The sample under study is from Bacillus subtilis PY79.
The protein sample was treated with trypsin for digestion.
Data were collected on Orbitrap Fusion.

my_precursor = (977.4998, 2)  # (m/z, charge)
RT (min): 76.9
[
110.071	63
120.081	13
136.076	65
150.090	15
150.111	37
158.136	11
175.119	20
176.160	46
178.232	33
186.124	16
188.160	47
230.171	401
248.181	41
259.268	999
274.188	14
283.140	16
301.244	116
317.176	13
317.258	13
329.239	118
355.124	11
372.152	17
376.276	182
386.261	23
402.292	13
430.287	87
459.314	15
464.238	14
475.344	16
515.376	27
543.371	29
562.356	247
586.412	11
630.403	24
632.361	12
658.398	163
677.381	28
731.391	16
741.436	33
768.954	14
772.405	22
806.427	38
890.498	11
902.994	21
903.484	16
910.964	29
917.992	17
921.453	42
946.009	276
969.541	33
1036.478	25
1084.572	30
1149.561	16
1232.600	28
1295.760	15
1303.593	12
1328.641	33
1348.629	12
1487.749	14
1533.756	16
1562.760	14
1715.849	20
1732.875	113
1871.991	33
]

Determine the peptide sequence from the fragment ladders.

At charge 2+, a precursor m/z of 977.4998 gives a neutral mass of 1952.985 Da.

y series read C-terminus first; origin at water plus a proton (19.018):
y1 376.276: +357.258 = K(+229.16)
y2 562.356: +186.080 = W
y3 677.381: +115.025 = D
y4 806.427: +129.046 = E
y5 921.453: +115.026 = D
y6 1036.478: +115.025 = D
y7 1149.561: +113.083 = L/I
Subtract the last y ion from the whole peptide (MH+): 804.43 = a gap, left open

Stepping through the b ions from the N-terminus, beginning from a proton (1.007):
b1 329.239: +328.232 = V with the terminal +229.16
b2 430.287: +101.048 = T
b3 543.371: +113.084 = L/I
b4 658.398: +115.027 = D

Given the precursor mass, the b ion at 658.398 and the y ion at 1149.561 break bonds that are 147.04 apart: M(+15.99)

The matched peptide is [TMT6plex]-VTLDM[Oxidation]LDDEDWK[TMT6plex], calculated mass 1952.981 Da. The steps do not tell L from I, so the letters chosen there are not shown by the ladders.

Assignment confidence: 99%
Interpreted peaks: {"230.171": "cleaved tag", "301.244": "a1", "329.239": "b1", "376.276": "y1", "402.292": "a2", "430.287": "b2", "515.376": "a3", "543.371": "b3", "562.356": "y2", "630.403": "a4", "658.398": "b4", "677.381": "y3", "741.436": "b5-64", "806.427": "y4", "921.453": "y5", "969.541": "b7-64", "1036.478": "y6", "1084.572": "b8-64", "1149.561": "y7", "1232.600": "y8-64", "1328.641": "b10-64"}